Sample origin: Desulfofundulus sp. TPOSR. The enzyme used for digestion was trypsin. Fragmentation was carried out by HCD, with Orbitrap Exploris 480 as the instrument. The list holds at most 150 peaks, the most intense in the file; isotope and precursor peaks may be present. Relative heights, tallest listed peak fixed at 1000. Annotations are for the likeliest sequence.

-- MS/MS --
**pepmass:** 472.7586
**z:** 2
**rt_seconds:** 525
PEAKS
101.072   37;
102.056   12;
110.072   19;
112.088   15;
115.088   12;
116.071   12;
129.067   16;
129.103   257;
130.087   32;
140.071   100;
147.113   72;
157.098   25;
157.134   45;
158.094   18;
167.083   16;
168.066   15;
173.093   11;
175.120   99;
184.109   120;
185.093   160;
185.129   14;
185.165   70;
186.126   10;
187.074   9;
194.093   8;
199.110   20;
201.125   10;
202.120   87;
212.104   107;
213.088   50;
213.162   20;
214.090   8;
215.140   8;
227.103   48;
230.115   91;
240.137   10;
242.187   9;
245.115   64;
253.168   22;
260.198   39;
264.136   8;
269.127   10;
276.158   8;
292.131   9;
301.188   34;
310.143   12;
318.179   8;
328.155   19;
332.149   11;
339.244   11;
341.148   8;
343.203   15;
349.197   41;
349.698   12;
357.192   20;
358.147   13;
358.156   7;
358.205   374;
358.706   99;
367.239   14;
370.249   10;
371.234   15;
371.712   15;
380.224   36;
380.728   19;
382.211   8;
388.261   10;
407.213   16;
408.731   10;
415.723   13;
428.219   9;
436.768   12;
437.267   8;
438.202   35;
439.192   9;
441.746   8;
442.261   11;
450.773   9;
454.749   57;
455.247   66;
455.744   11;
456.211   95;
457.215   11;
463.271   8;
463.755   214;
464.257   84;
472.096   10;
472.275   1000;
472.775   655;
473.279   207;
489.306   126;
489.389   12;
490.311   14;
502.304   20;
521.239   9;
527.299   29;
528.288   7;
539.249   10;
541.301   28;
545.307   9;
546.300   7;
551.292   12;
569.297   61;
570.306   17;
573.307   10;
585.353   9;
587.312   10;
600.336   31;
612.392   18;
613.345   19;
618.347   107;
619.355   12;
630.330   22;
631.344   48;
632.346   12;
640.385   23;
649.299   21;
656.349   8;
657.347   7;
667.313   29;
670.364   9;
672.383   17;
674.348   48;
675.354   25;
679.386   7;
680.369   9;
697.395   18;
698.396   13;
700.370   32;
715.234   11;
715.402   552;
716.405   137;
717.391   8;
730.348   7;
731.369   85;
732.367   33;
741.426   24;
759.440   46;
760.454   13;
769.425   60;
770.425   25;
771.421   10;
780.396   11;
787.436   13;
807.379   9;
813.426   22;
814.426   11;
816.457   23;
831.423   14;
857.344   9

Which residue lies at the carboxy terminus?
Lysine, i.e. K.

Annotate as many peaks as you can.
715.402 y6; 358.205 y6++; 129.103 y1-H2O; 463.755 parent-H2O++; 716.405 y6 M+1; 489.306 y4; 212.104 b2-H2O; 618.347 y5; 358.706 y6++ M+1; 456.211 b4; 230.115 b2; 202.120 a2; 464.257 parent-H2O++ M+1; 147.113 y1; 569.297 int. PETQI; 213.088 b2-NH3; 227.103 int. PE; 349.197 y6-H2O++; 260.198 y2; 101.072 a1; 438.202 b4-H2O; 130.087 y1-NH3; 600.336 y5-H2O; 667.313 b6-H2O; 816.457 y7; 199.110 int. TP; 328.155 int. TPE; 697.395 y6-H2O; 570.306 int. PETQI M+1; 371.234 y3-NH3; 490.311 y4 M+1; 698.396 y6-H2O M+1; 349.698 y6-H2O++ M+1; 310.143 b3-NH3; 619.355 y5 M+1; 102.056 imm E; 457.215 b4 M+1; 780.396 b7-H2O; 539.249 b5-H2O; 408.731 y7++; 370.249 y3-H2O; 388.261 y3; 242.187 y2-H2O; 428.219 a4; 214.090 b2-NH3 M+1

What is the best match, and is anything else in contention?
1. QTPETQIK (0.99)

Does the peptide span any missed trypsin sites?
No site was missed.

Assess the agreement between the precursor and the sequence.
Expected m/z 472.7560; deviation +5.5 ppm.